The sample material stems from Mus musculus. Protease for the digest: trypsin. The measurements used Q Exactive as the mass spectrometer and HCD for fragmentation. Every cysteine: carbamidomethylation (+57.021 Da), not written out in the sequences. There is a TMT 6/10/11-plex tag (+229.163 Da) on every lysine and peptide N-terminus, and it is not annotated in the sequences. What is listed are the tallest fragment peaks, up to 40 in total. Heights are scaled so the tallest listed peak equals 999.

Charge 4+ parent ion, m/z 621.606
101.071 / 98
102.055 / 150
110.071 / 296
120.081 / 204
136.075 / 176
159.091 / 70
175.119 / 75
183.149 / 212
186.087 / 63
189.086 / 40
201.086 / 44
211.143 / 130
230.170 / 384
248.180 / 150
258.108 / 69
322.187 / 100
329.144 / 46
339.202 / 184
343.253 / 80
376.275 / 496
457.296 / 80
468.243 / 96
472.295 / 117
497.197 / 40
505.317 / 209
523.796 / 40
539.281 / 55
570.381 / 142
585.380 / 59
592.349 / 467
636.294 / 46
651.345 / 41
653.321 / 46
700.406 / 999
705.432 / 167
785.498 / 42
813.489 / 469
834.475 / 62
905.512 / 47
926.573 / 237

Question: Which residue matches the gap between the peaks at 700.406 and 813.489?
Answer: Measured gap 113.083 versus residue mass 113.084: a match to leucine or isoleucine (L/I).

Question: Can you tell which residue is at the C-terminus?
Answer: K = lysine.

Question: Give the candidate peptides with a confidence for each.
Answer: {"LELDILPLQEANAELSEK": 0.99}

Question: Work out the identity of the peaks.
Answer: 101.071 immonium Q | 102.055 immonium E | 183.149 int LP-CO | 186.087 int AN | 201.086 int EA | 211.143 int LP | 230.170 intact tag | 258.108 int QE | 329.144 int QEA | 339.202 int PLQ | 343.253 b_1 | 376.275 y_1 | 468.243 int PLQE | 472.295 b_2 | 505.317 y_2 | 539.281 int PLQEA | 585.380 b_3 | 592.349 y_3 | 653.321 int PLQEAN | 700.406 b_4 | 705.432 y_4 | 785.498 a_5 | 813.489 b_5 | 834.475 y_5 | 905.512 y_6 | 926.573 b_6

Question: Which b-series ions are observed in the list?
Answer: b1, b2, b3, b4, b5 and b6.